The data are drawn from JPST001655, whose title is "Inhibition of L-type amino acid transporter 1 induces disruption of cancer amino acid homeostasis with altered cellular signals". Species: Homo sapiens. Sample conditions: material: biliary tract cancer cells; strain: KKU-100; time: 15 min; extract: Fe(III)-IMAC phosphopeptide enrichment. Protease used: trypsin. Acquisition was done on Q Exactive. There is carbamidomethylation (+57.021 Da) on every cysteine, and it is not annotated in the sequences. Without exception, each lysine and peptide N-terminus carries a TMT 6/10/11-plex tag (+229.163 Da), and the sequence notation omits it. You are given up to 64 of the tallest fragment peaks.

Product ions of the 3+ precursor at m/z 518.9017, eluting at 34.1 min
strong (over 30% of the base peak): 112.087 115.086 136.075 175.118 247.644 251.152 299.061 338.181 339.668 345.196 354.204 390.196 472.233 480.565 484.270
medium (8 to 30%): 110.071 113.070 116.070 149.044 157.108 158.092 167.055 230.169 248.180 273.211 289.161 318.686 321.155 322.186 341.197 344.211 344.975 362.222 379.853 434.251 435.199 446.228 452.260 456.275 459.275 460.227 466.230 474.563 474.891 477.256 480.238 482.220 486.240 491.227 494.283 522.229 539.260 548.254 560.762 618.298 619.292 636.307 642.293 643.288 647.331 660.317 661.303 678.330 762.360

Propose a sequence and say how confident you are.
DRYDS[Phospho]DRYR
Probability correct: 99%

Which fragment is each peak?
175.118 is y(1); 338.181 is y(2); 494.283 is y(3); 247.644 is y(3)^2; 345.196 is b(1); 251.152 is b(2)^2; 390.196 is b(4)^2; 157.108 is y(1)-H2O; 158.092 is y(1)-NH3; 321.155 is y(2)-NH3; 477.256 is y(3)-NH3; 678.330 is y(5)-H3PO4; 339.668 is y(5)-H3PO4^2; 484.270 is b(2)-NH3; 647.331 is b(3)-NH3; 762.360 is b(4)-NH3; 482.220 is b(6)-H3PO4^2; 486.240 is p-H3PO4^3; 435.199 is int(RYD); 112.087 is imm. R-NH3; 136.075 is imm. Y; 230.169 is intact tag

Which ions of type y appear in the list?
y1, y2 and y3.

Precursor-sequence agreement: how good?
The theoretical value, m/z 518.9015, yields a relative error of +0.4 ppm.